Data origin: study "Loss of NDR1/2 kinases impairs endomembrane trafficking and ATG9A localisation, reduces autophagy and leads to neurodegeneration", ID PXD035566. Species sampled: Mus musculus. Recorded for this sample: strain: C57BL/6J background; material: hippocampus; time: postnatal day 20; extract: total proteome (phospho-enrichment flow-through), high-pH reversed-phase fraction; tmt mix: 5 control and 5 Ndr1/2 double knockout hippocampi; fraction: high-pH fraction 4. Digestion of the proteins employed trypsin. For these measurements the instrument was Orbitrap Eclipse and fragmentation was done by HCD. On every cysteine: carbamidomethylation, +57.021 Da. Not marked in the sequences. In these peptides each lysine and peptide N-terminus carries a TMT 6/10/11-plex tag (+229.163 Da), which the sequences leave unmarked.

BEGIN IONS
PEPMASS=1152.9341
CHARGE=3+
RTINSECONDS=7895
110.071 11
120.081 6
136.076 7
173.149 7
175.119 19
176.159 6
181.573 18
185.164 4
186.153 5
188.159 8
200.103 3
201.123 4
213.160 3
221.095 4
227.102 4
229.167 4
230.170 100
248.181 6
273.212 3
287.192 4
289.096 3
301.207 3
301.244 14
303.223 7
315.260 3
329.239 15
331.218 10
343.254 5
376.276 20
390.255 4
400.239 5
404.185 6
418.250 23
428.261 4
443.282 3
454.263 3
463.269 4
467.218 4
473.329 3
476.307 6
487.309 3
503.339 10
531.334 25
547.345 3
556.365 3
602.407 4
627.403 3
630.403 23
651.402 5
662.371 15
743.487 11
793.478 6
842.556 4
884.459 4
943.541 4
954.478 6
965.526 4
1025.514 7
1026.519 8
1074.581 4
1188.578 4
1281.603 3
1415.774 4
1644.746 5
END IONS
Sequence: TSLVIVESTDDQSQVFERLDGDAAFQK
Estimated probability: 0.90
Close rivals: none
PTMs: only the fixed ones
Share of listed intensity explained: 50%
Cleavages seen: 10 of 26
Protein match: Ankyrin-2 (Ank2, Q8C8R3)
Observed mass: 3455.780 Da
Assignments:
mz,ion
230.170,tag ion
531.334,b3
630.403,b4
418.250,b2
376.276,y1
743.487,b5
331.218,b1
503.339,a3
303.223,a1
120.081,imm F
793.478,y5
400.239,b2-H2O
651.402,y3
842.556,b6
390.255,a2
965.526,y7
602.407,a4
487.309,y2-NH3